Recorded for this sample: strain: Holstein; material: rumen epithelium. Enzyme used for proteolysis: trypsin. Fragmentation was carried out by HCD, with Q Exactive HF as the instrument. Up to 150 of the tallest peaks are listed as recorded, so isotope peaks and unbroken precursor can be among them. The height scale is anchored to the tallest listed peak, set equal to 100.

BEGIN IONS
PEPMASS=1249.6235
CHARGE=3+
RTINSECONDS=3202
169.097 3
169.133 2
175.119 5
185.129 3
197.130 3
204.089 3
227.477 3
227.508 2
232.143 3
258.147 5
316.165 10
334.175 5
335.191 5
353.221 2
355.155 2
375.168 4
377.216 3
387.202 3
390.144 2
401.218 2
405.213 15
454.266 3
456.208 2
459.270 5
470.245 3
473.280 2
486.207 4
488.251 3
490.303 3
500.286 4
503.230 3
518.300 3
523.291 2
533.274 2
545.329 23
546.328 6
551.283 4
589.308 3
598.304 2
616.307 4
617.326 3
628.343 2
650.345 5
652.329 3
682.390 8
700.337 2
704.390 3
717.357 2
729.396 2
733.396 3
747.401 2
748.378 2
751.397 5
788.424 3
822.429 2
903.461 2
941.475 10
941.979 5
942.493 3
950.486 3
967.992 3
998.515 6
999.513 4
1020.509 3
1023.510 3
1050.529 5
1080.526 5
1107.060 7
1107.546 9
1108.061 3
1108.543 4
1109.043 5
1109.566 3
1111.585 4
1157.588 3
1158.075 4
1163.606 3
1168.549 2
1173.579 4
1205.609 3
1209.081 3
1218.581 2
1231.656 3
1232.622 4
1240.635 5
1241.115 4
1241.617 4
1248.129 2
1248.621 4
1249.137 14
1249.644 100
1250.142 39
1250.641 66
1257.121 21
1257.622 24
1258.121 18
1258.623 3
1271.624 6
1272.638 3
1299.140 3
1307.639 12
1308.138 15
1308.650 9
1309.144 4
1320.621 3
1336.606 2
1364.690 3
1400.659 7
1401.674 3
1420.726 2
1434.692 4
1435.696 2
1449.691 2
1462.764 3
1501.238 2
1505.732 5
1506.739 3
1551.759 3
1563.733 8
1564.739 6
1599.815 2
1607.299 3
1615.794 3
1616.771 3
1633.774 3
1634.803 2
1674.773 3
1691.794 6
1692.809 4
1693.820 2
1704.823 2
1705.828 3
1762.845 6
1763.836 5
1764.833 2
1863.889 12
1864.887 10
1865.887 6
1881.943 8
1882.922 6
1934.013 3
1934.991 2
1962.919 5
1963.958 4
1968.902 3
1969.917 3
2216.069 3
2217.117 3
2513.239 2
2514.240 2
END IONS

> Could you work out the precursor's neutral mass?
Taking the proton mass 1.00728 off the m/z and then multiplying by 3 gives 3745.849 Da.

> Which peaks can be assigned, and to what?
335.191 y3 | 545.329 y5 | 682.390 y6 | 941.475 y8 | 998.515 y9 | 1111.585 y10 | 1271.624 y11 | 1400.659 y12 | 1563.733 y13 | 1691.794 y14 | 1762.845 y15 | 1863.889 y16 | 1962.919 y17 | 2216.069 y20 | 2513.239 y23 | 1257.121 y23^2 | 1307.639 y24^2 | 1420.726 y26^2 | 334.175 b3 | 405.213 b4 | 518.300 b5 | 747.401 b7 | 1020.509 b9 | 1674.773 y14-NH3 | 1299.140 y24-NH3^2 | 316.165 b3-H2O | 387.202 b4-H2O | 500.286 b5-H2O | 628.343 b6-H2O | 729.396 b7-H2O | 377.216 a4 | 490.303 a5 | 169.097 int(PA) | 169.133 int(PV-CO) | 185.129 int(AI) | 197.130 int(PV) | 258.147 int(SVA) | 353.221 int(GPVV) | 375.168 int(TC(cam)L) | 390.144 int(QTC(cam)) | 488.251 int(TC(cam)LI) | 503.230 int(IQTC(cam)) | 551.283 int(PAEGPV) | 546.328 y5 M+1 | 999.513 y9 M+1 | 1257.622 y23^2 M+1 | 1258.121 y23^2 M+2 | 1258.623 y23^2 M+3 | 1272.638 y11 M+1 | 1308.138 y24^2 M+1 | 1308.650 y24^2 M+2 | 1309.144 y24^2 M+3 | 1401.674 y12 M+1 | 1564.739 y13 M+1 | 1692.809 y14 M+1 | 1693.820 y14 M+2 | 1763.836 y15 M+1 | 1764.833 y15 M+2 | 1864.887 y16 M+1 | 1865.887 y16 M+2 | 2514.240 y23 M+1

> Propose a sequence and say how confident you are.
FSVAIQTC(cam)LITPAEGPVVTAQYEC(cam)LGC(cam)VHPISTK - firm

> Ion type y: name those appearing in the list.
y3, y5, y6, y8, y9, y10, y11, y12, y13, y14, y15, y16, y17, y20, y23, y24 and y26.

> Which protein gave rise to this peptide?
Kininogen-2 (KNG2, P01045), residues 118 to 151 (not unique: other genes encoding it, 1).

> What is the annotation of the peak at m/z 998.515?
You are looking at y9 at m/z 998.515, which corresponds to the last 9 residues (GCVHPISTK), charge 1+.